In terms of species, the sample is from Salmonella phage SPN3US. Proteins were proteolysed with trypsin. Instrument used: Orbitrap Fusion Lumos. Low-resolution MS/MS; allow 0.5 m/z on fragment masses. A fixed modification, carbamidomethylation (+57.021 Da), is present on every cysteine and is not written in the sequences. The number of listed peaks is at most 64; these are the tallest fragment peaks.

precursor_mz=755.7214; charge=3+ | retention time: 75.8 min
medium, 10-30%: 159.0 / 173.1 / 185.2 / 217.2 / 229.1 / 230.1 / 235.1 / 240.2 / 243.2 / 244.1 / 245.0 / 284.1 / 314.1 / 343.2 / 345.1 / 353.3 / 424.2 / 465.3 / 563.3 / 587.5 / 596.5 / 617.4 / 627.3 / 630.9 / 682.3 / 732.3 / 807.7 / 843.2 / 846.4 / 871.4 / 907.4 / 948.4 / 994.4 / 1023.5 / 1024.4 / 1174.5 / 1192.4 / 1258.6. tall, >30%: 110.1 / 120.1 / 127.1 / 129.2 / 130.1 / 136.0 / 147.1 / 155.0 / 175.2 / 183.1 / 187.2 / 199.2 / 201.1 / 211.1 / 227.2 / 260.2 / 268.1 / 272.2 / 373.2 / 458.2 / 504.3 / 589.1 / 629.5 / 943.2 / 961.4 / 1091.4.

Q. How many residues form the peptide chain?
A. Its length is 20 residues.

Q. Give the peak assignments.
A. 155.0 = b2, 268.1 = b3, 110.1 = imm(H), 127.1 = a2, 120.1 = imm(F), 629.5 = y10(2+), 943.2 = y16(2+), 458.2 = y11(3+), 175.2 = y1, 353.3 = a4, 240.2 = a3, 843.2 = y14(2+), 682.3 = y5, 424.2 = a5, 1023.5 = y8, 807.7 = y13(2+), 907.4 = y15(2+), 563.3 = b6-H2O

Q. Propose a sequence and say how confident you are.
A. GPLLAEALENPHQNVCFSLR, almost certain